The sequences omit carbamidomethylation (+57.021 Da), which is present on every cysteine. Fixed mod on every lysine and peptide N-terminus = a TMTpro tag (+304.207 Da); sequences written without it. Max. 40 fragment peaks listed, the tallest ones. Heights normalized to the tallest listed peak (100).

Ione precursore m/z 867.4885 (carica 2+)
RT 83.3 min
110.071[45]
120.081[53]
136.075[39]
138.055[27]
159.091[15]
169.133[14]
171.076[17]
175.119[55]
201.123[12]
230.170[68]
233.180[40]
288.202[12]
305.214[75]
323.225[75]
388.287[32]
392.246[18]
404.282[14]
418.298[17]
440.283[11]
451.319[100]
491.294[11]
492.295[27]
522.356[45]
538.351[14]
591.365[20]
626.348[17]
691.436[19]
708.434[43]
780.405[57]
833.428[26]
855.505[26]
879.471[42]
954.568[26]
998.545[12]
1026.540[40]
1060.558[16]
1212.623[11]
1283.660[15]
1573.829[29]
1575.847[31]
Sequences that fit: {"STATDVFWAK": "confident, 99%"}
Modified residues: only the fixed ones | Formula: C68[13C]14H126N14[15N]4O22 | Precursor mass error: -1.2 ppm | Explained intensity: 46% | Bond coverage: 6 of 9 | Source protein: Prothrombin (F2, P00734) | Residues: 77-86 | Organism: Homo sapiens | Measured neutral mass: 1732.962 Da | Termini: one end was not made by the enzyme | Order not fixed by the main ion series: T2-D5
Peaks accounted for: 120.081 -> immonium F | 159.091 -> immonium W | 305.214 -> cleaved tag | 392.246 -> b1 | 451.319 -> y1 | 522.356 -> y2 | 708.434 -> y3 | 780.405 -> b5 | 855.505 -> y4 | 879.471 -> b6 | 954.568 -> y5 | 998.545 -> a7 | 1026.540 -> b7 | 1212.623 -> b8 | 1283.660 -> b9

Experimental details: The biological material was derived from Homo sapiens. The sample was digested using trypsin. Setup: Orbitrap Exploris 480, HCD.